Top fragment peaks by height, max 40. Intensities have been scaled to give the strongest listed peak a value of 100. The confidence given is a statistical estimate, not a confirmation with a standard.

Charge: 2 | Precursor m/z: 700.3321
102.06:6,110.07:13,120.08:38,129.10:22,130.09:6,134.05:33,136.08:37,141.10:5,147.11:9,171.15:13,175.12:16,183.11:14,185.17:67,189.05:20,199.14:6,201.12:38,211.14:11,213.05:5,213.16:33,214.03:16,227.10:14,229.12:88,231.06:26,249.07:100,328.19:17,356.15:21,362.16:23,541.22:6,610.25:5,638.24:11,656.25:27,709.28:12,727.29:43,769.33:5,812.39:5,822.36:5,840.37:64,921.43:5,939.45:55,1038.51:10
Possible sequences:
#1 APEEGGADIVVIDD, 0.98
PTMs: none
Formula: C59H94N14O25
Monoisotopic mass: 1398.6515 Da
Precursor error: -1.3 ppm
Backbone bonds with an ion: 7 of 13
Taxon: Sordaria macrospora
Measured neutral mass: 1398.650 Da
Termini: one end was not made by the enzyme
Residues the ladder does not order: A1-G6, A7-D8
Ion assignments: {"249.07": "y2", "229.12": "internal DI", "185.17": "internal IV-CO", "840.37": "b9", "939.45": "b10", "727.29": "b8", "201.12": "internal DI-CO", "134.05": "y1", "213.16": "internal IV", "231.06": "y2-H2O", "362.16": "y3", "356.15": "internal PEE", "328.19": "internal DIV", "227.10": "internal PE", "171.15": "internal VV-CO", "709.28": "b8-H2O", "1038.51": "b11", "102.06": "imm(E)", "199.14": "internal VV", "541.22": "b6", "921.43": "b10-H2O", "822.36": "b9-H2O", "141.10": "a2"}

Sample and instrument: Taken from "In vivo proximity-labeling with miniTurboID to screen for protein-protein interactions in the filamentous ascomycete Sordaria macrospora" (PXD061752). This one is from Sordaria macrospora. Mycelium grown 3 days in BMM, biotin pulse; lysis, Strep-Tactin affinity capture of biotinylated proteins, SDS-PAGE, in-gel trypsin digestion, C18 StageTips; nanoLC C18 on Q Exactive HF, data-dependent top10 HCD; MaxQuant LFQ. Proteolysis: trypsin. Instrument = Q Exactive HF. Multiply charged fragments may be listed at their singly charged m/z, since the data were charge-deconvoluted.